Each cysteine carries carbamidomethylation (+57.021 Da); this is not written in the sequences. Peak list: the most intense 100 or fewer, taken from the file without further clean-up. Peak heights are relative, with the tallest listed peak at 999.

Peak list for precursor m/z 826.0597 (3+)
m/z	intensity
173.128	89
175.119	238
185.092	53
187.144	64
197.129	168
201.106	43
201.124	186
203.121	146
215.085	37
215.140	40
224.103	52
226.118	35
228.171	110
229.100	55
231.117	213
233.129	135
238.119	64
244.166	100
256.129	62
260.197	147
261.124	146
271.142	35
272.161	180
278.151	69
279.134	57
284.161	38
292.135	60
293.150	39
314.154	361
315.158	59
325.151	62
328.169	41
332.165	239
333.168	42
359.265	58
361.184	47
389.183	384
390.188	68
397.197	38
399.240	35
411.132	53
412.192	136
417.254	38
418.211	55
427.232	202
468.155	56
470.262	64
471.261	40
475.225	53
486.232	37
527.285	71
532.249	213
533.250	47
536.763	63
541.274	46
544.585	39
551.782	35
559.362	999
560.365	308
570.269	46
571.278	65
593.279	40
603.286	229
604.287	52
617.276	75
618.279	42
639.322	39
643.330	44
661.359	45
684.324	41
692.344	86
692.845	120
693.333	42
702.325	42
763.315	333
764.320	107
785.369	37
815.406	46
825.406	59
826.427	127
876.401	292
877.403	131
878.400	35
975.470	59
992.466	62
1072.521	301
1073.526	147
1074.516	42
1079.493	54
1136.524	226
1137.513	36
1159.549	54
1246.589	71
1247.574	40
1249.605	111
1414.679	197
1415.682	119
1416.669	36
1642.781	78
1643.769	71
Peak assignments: PYQ internal 389.183; b3-H2O 314.154; y7 763.315; y10 1072.521; y8 876.401; b3 332.165; y1 175.119; y6 603.286; b2 231.117; y5 532.249; y14 1414.679; y10 M+1 1073.526; a2 203.121; y8 M+1 877.403; y14 M+1 1415.682; y7 M+1 764.320; y16 1642.781; PYQPM internal 617.276; y12 1246.589; PYQ internal M+1 390.188; y11-H2O²⁺ 571.278; y4²⁺ 238.119; y10²⁺ 536.763; PAS internal 256.129; y9 975.470; b3-H2O M+1 315.158; y11 1159.549; y4 475.225; y6 M+1 604.287; y5 M+1 533.250; b7-H2O 815.406; b3 M+1 333.168; PYQPM internal M+1 618.279; SPV internal 284.161; PYQP internal 486.232; y8 M+2 878.400
Candidate: VMTIPYQPMPASSPVICAGGQDR with an M+1 precursor - medium; else VMTIPYQ[Deamidated]PMPASSPVICAGGQDR - very low
The extra dalton could be deamidation or an isotope peak.

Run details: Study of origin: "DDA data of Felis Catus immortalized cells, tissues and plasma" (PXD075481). The biological material was derived from Felis catus. Conditions of this sample: material: brain tissue; health: healthy. Digestion protease: trypsin. MS/MS on Q Exactive HF, fragmentation by HCD.